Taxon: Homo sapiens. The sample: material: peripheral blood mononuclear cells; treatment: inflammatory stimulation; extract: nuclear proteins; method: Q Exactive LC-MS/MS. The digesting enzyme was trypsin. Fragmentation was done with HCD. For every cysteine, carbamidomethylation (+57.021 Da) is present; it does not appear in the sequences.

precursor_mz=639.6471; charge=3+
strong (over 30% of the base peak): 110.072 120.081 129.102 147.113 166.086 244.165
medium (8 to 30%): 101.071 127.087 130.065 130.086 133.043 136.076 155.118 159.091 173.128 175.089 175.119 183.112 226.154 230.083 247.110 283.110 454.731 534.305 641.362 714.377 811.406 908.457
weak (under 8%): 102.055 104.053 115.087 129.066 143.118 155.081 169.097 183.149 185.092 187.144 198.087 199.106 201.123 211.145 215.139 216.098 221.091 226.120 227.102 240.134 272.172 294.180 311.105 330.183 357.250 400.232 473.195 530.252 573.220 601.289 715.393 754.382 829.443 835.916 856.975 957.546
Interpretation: VM[Oxidation]YGFCSVKDSQAALPK [good, 90%]
Modified residues: oxidation on M2
Precursor mass error: +1.2 ppm
Bond coverage: 7 of 16
From protein: Drebrin (DBN1, Q16643)
Protein positions: 63-79
Protein's organism: Homo sapiens
Residues whose order the peaks leave open: V1-M2, G4-V8, D10-A14
Peaks accounted for:
imm Q 101.071
imm M 104.053
imm F 120.081
y1-H2O 129.102
y1-NH3 130.086
imm C(cam) 133.043
imm Y 136.076
y1 147.113
b2-CH4SO 183.112
y2-H2O 226.154
y2 244.165
b2 247.110
y3 357.250
y14 2+ 754.382
y8 829.443
y15 2+ 835.916
y9 957.546